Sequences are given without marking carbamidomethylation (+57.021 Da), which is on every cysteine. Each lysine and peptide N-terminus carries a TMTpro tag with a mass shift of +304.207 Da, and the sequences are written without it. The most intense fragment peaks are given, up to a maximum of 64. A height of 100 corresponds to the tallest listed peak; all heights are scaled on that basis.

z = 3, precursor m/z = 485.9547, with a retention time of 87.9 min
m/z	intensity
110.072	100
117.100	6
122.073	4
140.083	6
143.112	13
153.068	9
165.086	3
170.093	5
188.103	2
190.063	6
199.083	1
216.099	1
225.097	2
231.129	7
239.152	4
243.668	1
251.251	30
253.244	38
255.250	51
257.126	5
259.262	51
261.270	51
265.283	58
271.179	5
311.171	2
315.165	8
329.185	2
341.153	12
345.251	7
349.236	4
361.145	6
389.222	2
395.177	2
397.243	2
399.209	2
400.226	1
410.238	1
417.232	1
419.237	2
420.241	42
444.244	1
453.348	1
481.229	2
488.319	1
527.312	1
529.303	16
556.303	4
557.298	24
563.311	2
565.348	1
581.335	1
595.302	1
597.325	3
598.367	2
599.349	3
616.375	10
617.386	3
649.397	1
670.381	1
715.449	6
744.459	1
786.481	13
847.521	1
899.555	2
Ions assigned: 786.481 = y6+ | 899.555 = y7+ +L | 420.241 = b1+ +D | 557.298 = b2+ +H | 670.381 = b3+ +L | 271.179 = y2-NH3+ | 529.303 = a2+ | 110.072 = imm. H
ID: DHLVGRWIR [80%]

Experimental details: The origin of the sample is Cricetulus griseus. Protease for the digest: trypsin. Data acquired on timsTOF Pro.